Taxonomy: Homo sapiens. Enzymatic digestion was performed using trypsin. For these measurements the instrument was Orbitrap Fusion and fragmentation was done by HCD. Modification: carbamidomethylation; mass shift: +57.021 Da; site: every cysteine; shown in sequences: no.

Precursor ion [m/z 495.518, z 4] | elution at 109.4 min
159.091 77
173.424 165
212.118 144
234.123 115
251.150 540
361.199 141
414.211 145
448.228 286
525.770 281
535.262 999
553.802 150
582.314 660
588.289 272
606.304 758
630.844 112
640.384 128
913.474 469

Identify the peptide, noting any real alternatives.
LHYLLLHTDGPLASSWR
Confidence: 99%
Competing matches: n/a

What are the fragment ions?
- 361.199: y2
- 448.228: y3
- 535.262: y4
- 606.304: y5
- 251.150: b2
- 414.211: b3
- 640.384: b5
- 553.802: b9^2
- 582.314: b10^2
- 630.844: b11^2
- 588.289: y5-H2O
- 159.091: imm. W

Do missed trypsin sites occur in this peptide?
The peptide contains none.

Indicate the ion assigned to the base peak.
You are looking at y4 at m/z 535.262, which corresponds to the last 4 residues (SSWR), charge 1+.

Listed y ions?
y2, y3, y4 and y5.

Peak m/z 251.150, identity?
The peak at m/z 251.150 comes from b2, that is, the first 2 residues (LH), charge 1+.